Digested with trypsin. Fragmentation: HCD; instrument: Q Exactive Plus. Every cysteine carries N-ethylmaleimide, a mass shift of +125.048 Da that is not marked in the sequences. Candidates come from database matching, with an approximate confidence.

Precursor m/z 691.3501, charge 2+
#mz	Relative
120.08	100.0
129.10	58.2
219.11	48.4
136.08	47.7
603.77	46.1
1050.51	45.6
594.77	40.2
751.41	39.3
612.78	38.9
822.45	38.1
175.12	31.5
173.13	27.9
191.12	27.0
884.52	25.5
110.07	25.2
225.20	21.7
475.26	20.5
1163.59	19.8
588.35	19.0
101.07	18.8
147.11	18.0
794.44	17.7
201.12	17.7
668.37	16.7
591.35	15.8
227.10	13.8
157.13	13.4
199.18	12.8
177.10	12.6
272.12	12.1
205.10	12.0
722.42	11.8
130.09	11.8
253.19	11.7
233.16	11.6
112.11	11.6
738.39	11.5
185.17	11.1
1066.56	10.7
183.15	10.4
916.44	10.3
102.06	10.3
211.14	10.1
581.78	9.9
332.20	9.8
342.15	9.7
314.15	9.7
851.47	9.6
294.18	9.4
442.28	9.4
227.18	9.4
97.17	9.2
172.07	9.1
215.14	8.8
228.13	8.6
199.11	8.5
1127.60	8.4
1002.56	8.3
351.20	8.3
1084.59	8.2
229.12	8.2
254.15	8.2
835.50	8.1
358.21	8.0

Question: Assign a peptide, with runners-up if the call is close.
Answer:
1. FALCAYITQAR 99%

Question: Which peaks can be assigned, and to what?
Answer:
101.07  immonium Q
120.08  immonium F
136.08  immonium Y
175.12  y1
191.12  a2
219.11  b2
332.20  b3
475.26  y4
588.35  y5
751.41  y6
822.45  y7
1050.51  y8
1163.59  y9